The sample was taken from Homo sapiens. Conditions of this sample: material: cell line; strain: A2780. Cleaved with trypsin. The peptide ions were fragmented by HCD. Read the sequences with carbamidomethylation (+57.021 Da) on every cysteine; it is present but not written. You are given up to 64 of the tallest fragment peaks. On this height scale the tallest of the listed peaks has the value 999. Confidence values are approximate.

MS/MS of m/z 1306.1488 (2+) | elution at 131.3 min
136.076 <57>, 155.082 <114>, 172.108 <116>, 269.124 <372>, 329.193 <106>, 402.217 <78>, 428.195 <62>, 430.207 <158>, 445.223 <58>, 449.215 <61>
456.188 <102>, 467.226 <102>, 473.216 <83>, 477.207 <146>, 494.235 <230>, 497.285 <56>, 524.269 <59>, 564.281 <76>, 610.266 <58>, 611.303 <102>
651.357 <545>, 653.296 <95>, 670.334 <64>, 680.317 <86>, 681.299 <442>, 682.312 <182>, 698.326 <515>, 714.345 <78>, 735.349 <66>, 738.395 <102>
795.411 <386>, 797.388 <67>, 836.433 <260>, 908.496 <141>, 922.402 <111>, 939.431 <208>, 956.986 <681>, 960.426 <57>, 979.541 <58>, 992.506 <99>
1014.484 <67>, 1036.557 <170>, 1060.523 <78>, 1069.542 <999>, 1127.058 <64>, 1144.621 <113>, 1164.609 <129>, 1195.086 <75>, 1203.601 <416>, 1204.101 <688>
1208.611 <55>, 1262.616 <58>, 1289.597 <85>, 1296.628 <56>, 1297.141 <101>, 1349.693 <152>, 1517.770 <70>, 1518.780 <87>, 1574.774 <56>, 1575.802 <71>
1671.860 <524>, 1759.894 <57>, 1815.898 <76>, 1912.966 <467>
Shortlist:
- GFPGNPGAPGSPGPAGQQGAIGSPGPAGPR via the M+1 peak | 0.90
Share of listed intensity explained: 81%; Taxon: Homo sapiens; Neutral mass: 2610.283 Da (M+1 peak)
Peaks accounted for:
155.082  internal-PG
269.124  internal-PGN
329.193  y3
445.223  a5
456.188  b5-NH3
467.226  internal-PGAPGS
473.216  b5
494.235  internal-PGNPGA
497.285  y5
610.266  b7-NH3
651.357  y7
670.334  a8
680.317  b8-H2O
681.299  b8-NH3
698.326  b8
738.395  y8
795.411  y9
836.433  y19++
908.496  y10
922.402  b11-NH3
939.431  b11
956.986  y22++
979.541  y11
992.506  y23++
1036.557  y12
1060.523  y25-H2O++
1069.542  y25++
1164.609  y13
1195.086  y28-NH3++
1203.601  y28++
1204.101  y28++ iso1
1296.628  precursor-H2O++
1297.141  precursor-NH3++
1349.693  y15
1517.770  y17
1518.780  y17 iso1
1671.860  y19
1815.898  b21
1912.966  y22